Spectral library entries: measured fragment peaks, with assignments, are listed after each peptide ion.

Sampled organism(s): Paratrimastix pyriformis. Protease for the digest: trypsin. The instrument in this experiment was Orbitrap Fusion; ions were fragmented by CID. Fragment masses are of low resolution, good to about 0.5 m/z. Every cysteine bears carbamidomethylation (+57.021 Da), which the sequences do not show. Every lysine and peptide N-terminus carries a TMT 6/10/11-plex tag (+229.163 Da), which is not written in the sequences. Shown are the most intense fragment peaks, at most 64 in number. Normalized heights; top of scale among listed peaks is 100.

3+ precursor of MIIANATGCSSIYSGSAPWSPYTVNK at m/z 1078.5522
361.24 = 6.3 b1
474.33 = 11.4 b2
490.34 = 23.7 y2
491.22 = 5.6 y2 13C
587.32 = 11.9 b3
650.37 = 5.5
651.61 = 6.8
659.41 = 8.7
660.81 = 45.7 y9²⁺
661.51 = 40.3
690.41 = 11.9 y4
696.81 = 7.4 y10²⁺
715.95 = 27.3
716.67 = 12.0
772.32 = 9.3 b5
773.30 = 6.1
806.79 = 29.3 b13²⁺
807.58 = 13.9
840.91 = 5.4 b14-H2O²⁺
843.41 = 7.6 b6
844.48 = 8.8
850.45 = 13.6
869.58 = 17.8 b15-H2O²⁺
870.30 = 5.6
879.25 = 5.9
893.82 = 6.2 y14²⁺
913.06 = 13.9 b16-H2O²⁺
922.21 = 5.8 b16²⁺
934.05 = 9.0
940.01 = 12.3
944.53 = 8.9 b7
945.58 = 8.8
948.69 = 37.8 b17-H2O²⁺
949.52 = 26.8
950.57 = 36.8 y6
951.55 = 31.4
952.58 = 12.0
958.11 = 20.9
1001.48 = 5.7 b8
1036.99 = 6.2 y17²⁺
1037.83 = 28.0
1038.72 = 21.4
1039.64 = 6.9
1067.30 = 13.8
1099.65 = 10.0
1134.68 = 5.7
1142.98 = 9.4 b20²⁺
1143.80 = 8.7
1248.89 = 5.6 b10
1320.82 = 87.5 y9
1321.84 = 100.0
1322.89 = 47.0
1323.81 = 9.6
1364.34 = 15.0
1365.05 = 11.8
1374.11 = 5.4
1448.94 = 20.2 b12
1449.86 = 21.0 b12 13C
1450.99 = 10.3
1612.88 = 5.8
1914.13 = 9.9 b17
1915.13 = 33.0
1916.28 = 14.3
1917.20 = 6.7
Confidence: very high

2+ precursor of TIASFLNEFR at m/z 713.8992
230.22 = 9.3
262.22 = 2.5
287.21 = 6.7
303.33 = 6.1 a1
305.22 = 8.6 y2-NH3
313.26 = 2.7
322.24 = 66.5 y2
323.14 = 2.7
331.30 = 21.8 b1
376.47 = 3.0
400.29 = 2.6
416.37 = 7.8 a2
426.30 = 4.5 b2-H2O
444.29 = 23.9 b2
451.22 = 2.8 y3
487.34 = 3.2 a3
515.34 = 20.2 b3
548.29 = 5.4 y4-NH3
553.28 = 7.4
565.45 = 5.8 y4
574.23 = 3.1
584.40 = 5.0 b4-H2O
602.32 = 16.8 b4
678.29 = 8.9 y5
680.83 = 2.6
681.81 = 10.8
684.02 = 2.4
691.88 = 22.6
692.95 = 7.9
696.42 = 2.9
697.46 = 2.5
698.77 = 6.9
702.14 = 3.0
703.03 = 2.8
705.04 = 73.9 p-H2O²⁺
721.43 = 2.6
731.49 = 9.6 b5-H2O
749.46 = 28.9 b5
825.38 = 9.5 y6
862.60 = 32.0 b6
879.69 = 2.9
912.50 = 27.9 y7
976.81 = 23.4 b7
983.59 = 53.1 y8
985.18 = 3.1
1061.63 = 3.1
1077.74 = 9.6 a8
1087.67 = 3.5 b8-H2O
1096.69 = 38.3 y9
1097.55 = 5.8 y9 13C
1105.78 = 100.0 b8
1107.39 = 3.9
1197.76 = 18.2
1224.75 = 3.9 a9
1233.74 = 5.1
1236.75 = 2.8
1251.75 = 3.7
1252.80 = 14.0 b9
1254.80 = 3.1
1268.87 = 31.1
1269.84 = 25.4
1270.72 = 5.4
1271.79 = 13.5
1272.81 = 23.9
Confidence: very high

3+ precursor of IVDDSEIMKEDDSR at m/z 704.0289
230.30 = 2.2
245.27 = 1.2
262.25 = 20.8 y2
315.37 = 1.1
343.28 = 2.2 b1
377.27 = 4.3 y3
492.30 = 1.4
555.23 = 1.0
557.44 = 9.4 b3
611.77 = 3.1 y8²⁺
672.32 = 11.4 b4
673.41 = 1.9 b4 13C
698.08 = 1.7
719.88 = 13.3 y10²⁺
745.40 = 3.4 b9²⁺
768.39 = 1.1
777.39 = 9.7 y11²⁺
810.00 = 5.0 b10²⁺
834.99 = 1.2
867.43 = 16.6 b11²⁺
876.20 = 1.1
884.49 = 5.3 y13²⁺
888.45 = 4.6 b6
915.85 = 2.1 b12-H2O²⁺
925.04 = 100.0 b12²⁺
926.12 = 1.7
926.76 = 3.4
940.97 = 3.5
968.35 = 2.7 b13²⁺
969.26 = 3.1
976.61 = 3.7
977.42 = 4.3
978.33 = 13.8 y6
1001.46 = 1.0 b7
1177.74 = 4.0
1292.75 = 2.8
1407.77 = 1.4
1506.81 = 1.3
Confidence: very high

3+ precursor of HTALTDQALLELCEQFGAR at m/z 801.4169
246.21 = 4.1 y2
303.26 = 16.1 y3
450.29 = 20.5 y4
451.32 = 3.2 y4 13C
498.68 = 6.2
499.39 = 5.9
525.61 = 5.5
534.23 = 25.0 b8²⁺
534.88 = 19.5
545.82 = 3.8
578.22 = 12.9 y5
579.32 = 5.2 y5 13C
591.03 = 51.3 b9²⁺
614.37 = 3.5
615.44 = 4.3
645.82 = 3.2
647.62 = 29.1 b10²⁺
654.84 = 3.5
657.38 = 6.1
668.23 = 3.5
691.29 = 3.1
698.63 = 3.3
707.30 = 16.5 y6
708.37 = 6.7 y6 13C
712.17 = 100.0 b11²⁺
713.49 = 4.6
754.57 = 3.4
768.31 = 22.3 y13²⁺ or b12²⁺
769.00 = 45.2
769.87 = 13.8
770.78 = 4.5
775.63 = 3.3
777.21 = 4.0
780.41 = 5.6
784.12 = 4.1
786.47 = 4.1
790.31 = 3.3
792.75 = 8.5
829.42 = 3.3
834.56 = 4.4
848.69 = 16.2 b13²⁺
849.37 = 5.2 y7-H2O
850.29 = 5.4
867.41 = 41.6 y7
868.44 = 22.0
869.41 = 3.7
913.32 = 29.6 b14²⁺
963.83 = 5.5
977.02 = 20.9 b15²⁺
977.81 = 38.4
980.52 = 17.7 y8
981.51 = 12.8 y8 13C
1050.96 = 67.8 b16²⁺
1051.85 = 9.2
1078.86 = 3.3
1079.55 = 31.2
1095.70 = 4.0
1109.65 = 16.6 y9
1110.64 = 12.8 y9 13C
1115.06 = 39.7 b18²⁺
1180.76 = 3.2 b9
1222.69 = 6.3 y10
1223.79 = 3.9 y10 13C
1313.86 = 3.3
Confidence: very high

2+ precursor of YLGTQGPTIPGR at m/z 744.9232
230.19 = 28.2
269.25 = 4.8
312.21 = 19.4 y3-NH3
329.28 = 61.6 y3
330.18 = 3.4
365.25 = 25.4 a1
392.32 = 3.9
393.29 = 61.8 b1
425.34 = 4.7 y4-NH3
442.31 = 8.6 y4
478.26 = 11.8 a2
506.33 = 49.1 b2
543.44 = 4.3 y5
563.41 = 17.5 b3
620.31 = 4.5
636.46 = 3.9 a4
640.40 = 21.1 y6
646.32 = 4.3 b4-H2O
664.39 = 23.0 b4
681.35 = 7.1
694.76 = 4.5
697.40 = 48.2 y7
714.00 = 15.8
722.85 = 63.5
723.84 = 7.5
726.96 = 11.2
728.46 = 10.0
736.01 = 86.0 p-H2O²⁺
737.18 = 3.9
764.42 = 6.3 a5
774.49 = 6.3 b5-H2O
792.44 = 49.8 b5
793.75 = 3.7
805.75 = 4.3
808.42 = 5.9 y8-NH3
825.45 = 15.5 y8
849.57 = 35.7 b6
908.80 = 5.3
926.53 = 18.0 y9
939.60 = 3.9
965.51 = 3.3 y10-H2O
983.67 = 100.0 y10
1002.54 = 3.6
1003.65 = 5.9
1029.63 = 13.9 b8-H2O
1047.78 = 29.5
1052.55 = 3.4
1096.62 = 84.8 y11
1097.59 = 15.8 y11 13C
1116.75 = 11.7
1132.75 = 20.4
1133.57 = 3.6
1142.73 = 35.8 b9-H2O
1143.72 = 4.0
1160.85 = 85.5 b9
1259.81 = 25.6
1314.81 = 11.8 b11
1316.89 = 7.0
1330.92 = 6.6
1331.90 = 11.7
1332.86 = 15.8
1333.88 = 95.4
1334.88 = 20.6
1336.14 = 3.4
Confidence: very high